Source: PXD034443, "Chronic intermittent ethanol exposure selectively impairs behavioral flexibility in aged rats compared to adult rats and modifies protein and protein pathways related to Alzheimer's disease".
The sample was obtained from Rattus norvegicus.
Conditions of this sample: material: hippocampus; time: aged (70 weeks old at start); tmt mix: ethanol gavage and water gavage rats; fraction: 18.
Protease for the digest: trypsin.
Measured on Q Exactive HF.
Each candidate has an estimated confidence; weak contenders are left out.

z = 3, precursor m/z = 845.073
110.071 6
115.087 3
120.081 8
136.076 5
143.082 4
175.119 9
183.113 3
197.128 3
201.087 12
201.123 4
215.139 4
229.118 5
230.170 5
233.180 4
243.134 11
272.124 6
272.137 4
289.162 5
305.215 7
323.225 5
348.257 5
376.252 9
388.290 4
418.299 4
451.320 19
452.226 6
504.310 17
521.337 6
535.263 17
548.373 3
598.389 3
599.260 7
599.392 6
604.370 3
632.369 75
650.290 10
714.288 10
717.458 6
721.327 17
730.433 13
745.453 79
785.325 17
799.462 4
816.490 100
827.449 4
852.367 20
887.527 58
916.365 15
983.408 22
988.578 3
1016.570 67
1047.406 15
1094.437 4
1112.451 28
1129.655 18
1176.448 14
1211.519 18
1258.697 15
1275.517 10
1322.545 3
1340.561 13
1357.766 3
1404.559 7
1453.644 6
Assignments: y1 (175.119); y2 (289.162); y3 (452.226); y4 (599.260); y5 (714.288); y6 (785.325); y7 (916.365); y8 (1047.406); y9 (1176.448); y10 (1275.517); y11 (1404.559); b1 (376.252); b2 (504.310); b3 (632.369); b4 (745.453); b5 (816.490); b6 (887.527); b7 (1016.570); b8 (1129.655); b9 (1258.697); b10 (1357.766); y2-NH3 (272.137); y4-CH4SO (535.263); y5-CH4SO (650.290); y6-CH4SO (721.327); y7-CH4SO (852.367); y8-CH4SO (983.408); y9-CH4SO (1112.451); y10-CH4SO (1211.519); y11-CH4SO (1340.561); y12-CH4SO (1453.644); b5-NH3 (799.462); a1 (348.257); a3 (604.370); a4 (717.458); a7 (988.578); int AA-CO (115.087); int AA (143.082); int AE (201.087); int EV-CO (201.123); int EL-CO (215.139); int EV (229.118); int EL (243.134); int AAE (272.124); imm. Y (136.076); intact tag (305.215)
Rank 1: (tmtpro)-AQQLAAELEVEMMADM(ox)YNR
Probability: 99%
PTMs: a TMTpro tag on the N-terminus and oxidation on M16; Explained intensity: 88%; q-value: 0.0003; Species: Rattus norvegicus; Observed mass: 2532.197 Da